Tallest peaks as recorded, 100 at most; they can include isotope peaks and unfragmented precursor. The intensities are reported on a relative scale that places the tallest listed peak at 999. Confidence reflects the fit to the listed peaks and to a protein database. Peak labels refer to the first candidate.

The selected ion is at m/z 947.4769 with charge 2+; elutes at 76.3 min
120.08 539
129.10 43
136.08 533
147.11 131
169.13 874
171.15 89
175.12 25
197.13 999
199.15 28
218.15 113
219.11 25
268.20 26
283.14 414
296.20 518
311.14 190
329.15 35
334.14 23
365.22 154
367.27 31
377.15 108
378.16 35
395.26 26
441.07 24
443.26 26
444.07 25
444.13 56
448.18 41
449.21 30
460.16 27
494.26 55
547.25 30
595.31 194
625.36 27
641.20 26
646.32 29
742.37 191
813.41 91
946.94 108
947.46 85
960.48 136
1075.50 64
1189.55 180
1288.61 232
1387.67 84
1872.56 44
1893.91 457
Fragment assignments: 147.11 -> y1; 218.15 -> y2; 365.22 -> y3; 494.26 -> y4; 595.31 -> y5; 742.37 -> y6; 813.41 -> y7; 960.48 -> y8; 1075.50 -> y9; 1189.55 -> y10; 1288.61 -> y11; 1387.67 -> y12; 311.14 -> b2; 129.10 -> y1-H2O; 283.14 -> a2; 296.20 -> internal PVV; 329.15 -> internal VND; 334.14 -> internal DFA; 377.15 -> internal NDF; 378.16 -> internal FTE; 395.26 -> internal PVVV; 448.18 -> internal NDFA; 136.08 -> imm Y
Proposed peptide: FYPVVVNDFAFTEFAK, very strong
Modifications: none
Formula: C94H128N18O24
Precursor mass error: +2.3 ppm
Explained intensity: 50%
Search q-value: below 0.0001
Protein: Amidohydrolase (cpsA, A0A0B7GQX8)
Location: 298-313
Observed mass: 1892.939 Da
Order not shown by the fragments: F1-Y2, P3-V4

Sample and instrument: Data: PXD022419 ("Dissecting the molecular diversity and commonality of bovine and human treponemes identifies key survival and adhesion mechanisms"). Conditions of this sample: material: cell pellet. Protein cleavage by trypsin. The data come from Q Exactive.